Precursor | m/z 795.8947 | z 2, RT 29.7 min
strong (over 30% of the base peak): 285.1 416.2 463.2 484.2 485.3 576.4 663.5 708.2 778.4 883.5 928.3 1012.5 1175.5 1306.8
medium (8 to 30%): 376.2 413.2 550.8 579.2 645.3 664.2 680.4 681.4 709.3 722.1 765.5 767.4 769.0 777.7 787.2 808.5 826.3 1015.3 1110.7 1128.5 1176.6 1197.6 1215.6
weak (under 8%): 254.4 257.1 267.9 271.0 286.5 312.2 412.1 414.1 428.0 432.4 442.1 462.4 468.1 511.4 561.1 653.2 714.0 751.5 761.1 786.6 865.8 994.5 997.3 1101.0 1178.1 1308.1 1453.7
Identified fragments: [(257.1, "a2"), (285.1, "b2"), (376.2, "y1"), (416.2, "b3"), (463.2, "y2"), (561.1, "b4-H2O"), (576.4, "y3"), (579.2, "b4"), (663.5, "y4"), (708.2, "b5"), (709.3, "b5 isotope"), (765.5, "b6"), (787.2, "prec-H2O 2+"), (808.5, "y5-H2O"), (826.3, "y5"), (883.5, "y6"), (928.3, "b7"), (994.5, "y7-H2O"), (997.3, "b8-H2O"), (1012.5, "y7"), (1015.3, "b8"), (1128.5, "b9"), (1175.5, "y8"), (1176.6, "y8 isotope"), (1197.6, "b10-H2O"), (1215.6, "b10"), (1306.8, "y9")]
Call: FHMYEGYSLSK[TMT6plex] - 99%
Molecular formula: C71[13C]4H108N15[15N]O20S; Calculated mass: 1589.7751 Da; Error: -0.2 ppm; Matched intensity: 64%; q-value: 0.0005; Observed mass: 1589.775 Da; Order not fixed by the main ion series: F1-H2

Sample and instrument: Species in the dataset: Homo sapiens and Mus musculus. Experimental condition: material: sorted blood reticulocytes; method: TMT multiplexed, SPS-MS3 with FAIMS; fraction: BPRP fraction 05. Cleavage enzyme: trypsin. The method of fragmentation was CID. The fragment scans are low resolution (about ±0.5 m/z).